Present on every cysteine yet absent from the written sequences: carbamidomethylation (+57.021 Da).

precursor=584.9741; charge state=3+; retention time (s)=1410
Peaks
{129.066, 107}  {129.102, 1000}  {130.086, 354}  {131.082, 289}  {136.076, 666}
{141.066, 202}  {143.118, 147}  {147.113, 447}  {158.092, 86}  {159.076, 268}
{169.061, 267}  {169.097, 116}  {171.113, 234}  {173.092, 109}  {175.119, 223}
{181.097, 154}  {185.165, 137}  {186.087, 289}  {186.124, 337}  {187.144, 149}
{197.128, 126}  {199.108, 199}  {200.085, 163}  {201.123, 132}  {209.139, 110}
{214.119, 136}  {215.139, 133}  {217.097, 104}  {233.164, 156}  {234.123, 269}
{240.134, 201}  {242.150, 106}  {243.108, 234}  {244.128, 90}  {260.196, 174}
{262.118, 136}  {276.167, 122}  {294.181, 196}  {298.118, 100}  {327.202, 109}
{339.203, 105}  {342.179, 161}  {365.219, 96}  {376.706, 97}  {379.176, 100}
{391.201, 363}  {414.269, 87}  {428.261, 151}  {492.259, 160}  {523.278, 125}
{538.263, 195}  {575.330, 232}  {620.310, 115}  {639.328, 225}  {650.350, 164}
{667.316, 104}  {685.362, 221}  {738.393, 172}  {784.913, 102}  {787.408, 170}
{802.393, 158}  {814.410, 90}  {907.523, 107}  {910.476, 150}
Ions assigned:
- 147.113: y1 +K
- 294.181: y2 +F
- 365.219: y3 +A
- 650.350: y6 +GVE
- 787.408: y7 +H
- 685.362: y12++
- 523.278: y14+++ +PT
- 186.087: b2 +AN
- 129.102: y1-H2O
- 130.086: y1-NH3
- 620.310: y11-NH3++
- 169.061: b2-NH3
- 158.092: a2
- 342.179: internal QNV
Candidate: ANPTIQNVQHGVEAFK [fairly high]
Mods: none
Theoretical neutral mass: 1751.8955 Da
Mass error: +2.8 ppm
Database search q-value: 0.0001
Protein: Lactaldehyde reductase (fucO, C7GDM5)
Protein positions: 76-91
Stretches of unproven order: A1-N2, P3-T4, I5-Q9, G11-E13
Likely also present: SADGKHAITAYFIM(ox)GR [z=3] - b2 159.076, y1 175.119, y3 379.176, y4 492.259, y5 639.328, b7 667.316, y6 802.393

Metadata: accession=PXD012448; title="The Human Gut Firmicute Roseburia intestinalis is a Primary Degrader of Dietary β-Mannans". Sample source (organism): Roseburia intestinalis L1-82. The sample: strain: L1-82; genome: PRJNA30005; medium: YCFA with 0.5% glucose; time: mid-exponential phase. Digested with trypsin. For these measurements the instrument was Q Exactive and fragmentation was done by HCD.